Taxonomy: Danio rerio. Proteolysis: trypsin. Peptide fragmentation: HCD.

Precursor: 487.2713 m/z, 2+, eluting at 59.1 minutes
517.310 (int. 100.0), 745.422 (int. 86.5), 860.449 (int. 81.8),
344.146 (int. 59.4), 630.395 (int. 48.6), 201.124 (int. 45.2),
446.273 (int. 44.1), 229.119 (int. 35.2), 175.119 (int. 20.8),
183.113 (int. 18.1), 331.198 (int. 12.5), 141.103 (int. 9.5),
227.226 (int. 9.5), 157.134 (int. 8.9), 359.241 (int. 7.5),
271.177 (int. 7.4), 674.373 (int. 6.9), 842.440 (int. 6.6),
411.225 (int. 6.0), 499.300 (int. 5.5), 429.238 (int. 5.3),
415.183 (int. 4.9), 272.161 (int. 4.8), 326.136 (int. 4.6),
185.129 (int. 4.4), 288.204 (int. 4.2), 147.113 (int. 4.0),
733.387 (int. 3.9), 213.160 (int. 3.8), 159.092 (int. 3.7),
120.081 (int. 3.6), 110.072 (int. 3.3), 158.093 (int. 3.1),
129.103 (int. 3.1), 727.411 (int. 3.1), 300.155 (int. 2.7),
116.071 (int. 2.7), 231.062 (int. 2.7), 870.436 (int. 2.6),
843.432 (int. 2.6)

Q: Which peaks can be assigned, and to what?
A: 517.310 [y5]; 745.422 [y7]; 860.449 [y8]; 344.146 [b3]; 630.395 [y6]; 201.124 [a2]; 446.273 [y4]; 229.119 [b2]; 175.119 [y1]; 157.134 [internal LA-CO]; 359.241 [y3]; 271.177 [y2-NH3]; 842.440 [y8-H2O]; 499.300 [y5-H2O]; 415.183 [internal DDLA]; 272.161 [internal LAS]; 326.136 [b3-H2O]; 185.129 [internal LA]; 288.204 [y2]; 158.093 [y1-NH3]; 727.411 [y7-H2O]; 300.155 [internal DLA]; 231.062 [internal DD]

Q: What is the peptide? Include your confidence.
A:
- LDDLASAIR: 99%